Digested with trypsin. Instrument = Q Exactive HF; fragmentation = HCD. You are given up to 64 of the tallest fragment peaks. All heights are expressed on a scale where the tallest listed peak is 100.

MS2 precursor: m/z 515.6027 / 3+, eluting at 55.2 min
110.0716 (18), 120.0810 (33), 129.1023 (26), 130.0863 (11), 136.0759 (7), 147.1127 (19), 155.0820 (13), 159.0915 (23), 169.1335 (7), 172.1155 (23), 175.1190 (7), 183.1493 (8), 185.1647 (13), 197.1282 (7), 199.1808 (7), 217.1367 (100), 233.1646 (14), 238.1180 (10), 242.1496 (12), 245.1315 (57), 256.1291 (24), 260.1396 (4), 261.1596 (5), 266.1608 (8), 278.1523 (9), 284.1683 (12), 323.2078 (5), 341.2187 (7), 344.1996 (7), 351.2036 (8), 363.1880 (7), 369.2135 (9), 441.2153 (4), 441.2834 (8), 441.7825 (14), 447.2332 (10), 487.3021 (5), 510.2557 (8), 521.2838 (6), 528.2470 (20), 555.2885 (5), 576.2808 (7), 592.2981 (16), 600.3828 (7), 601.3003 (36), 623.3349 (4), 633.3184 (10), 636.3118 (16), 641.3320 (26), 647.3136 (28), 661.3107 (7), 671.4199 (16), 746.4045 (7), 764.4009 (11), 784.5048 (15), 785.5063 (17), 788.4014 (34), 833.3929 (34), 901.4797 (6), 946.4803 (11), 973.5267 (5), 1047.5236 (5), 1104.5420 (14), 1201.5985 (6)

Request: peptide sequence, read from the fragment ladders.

From precursor m/z 515.6027 and charge 3+, the neutral mass comes to 1543.786 Da.

y-ion ladder, read starting at the C-terminus, from H2O plus a proton (19.018):
y1 147.1127: +128.0949 = K
y2 284.1683: +137.0556 = H
y3 447.2332: +163.0649 = Y
y4 576.2808: +129.0476 = E
y5 647.3136: +71.0328 = A
y6 833.3929: +186.0793 = W
y7 946.4803: +113.0874 = L/I
y8 1047.5236: +101.0433 = T
y9 1104.5420: +57.0184 = G
y10 1201.5985: +97.0565 = P
From the final y ion to the whole peptide (MH+): 343.20 = a gap (residues unknown)

b-ion ladder, read starting at the N-terminus, from a single proton (1.007):
b2 245.1315: +244.1242 = a gap that could be F + P, or L/I + M
b3 344.1996: +99.0681 = V

What the steps support is (244.1242 Da)VPGTLWAEYHK; they leave the rest open. L = Leu or Ile.

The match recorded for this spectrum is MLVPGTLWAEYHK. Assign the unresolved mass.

244.1242: ML, 244.125 by calculation
Total: 1543.786 Da calculated, 1543.786 Da from the precursor.

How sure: high
Ion assignments: 217.1367 a2, 245.1315 b2, 601.3003 y10++, 833.3929 y6, 647.3136 y5, 129.1023 y1-H2O, 256.1291 int. PGT, 159.0915 immonium W, 147.1127 y1, 110.0716 immonium H, 592.2981 y10-H2O++, 1104.5420 y9, 155.0820 int. PG, 284.1683 y2, 130.0863 y1-NH3, 946.4803 y7, 238.1180 int. PGT-H2O, 447.2332 y3, 369.2135 int. PGTL, 266.1608 y2-H2O, 576.2808 y4, 169.1335 int. VP-CO, 344.1996 b3, 136.0759 immonium Y, 197.1282 int. VP, 1201.5985 y10, 555.2885 int. PGTLW, 1047.5236 y8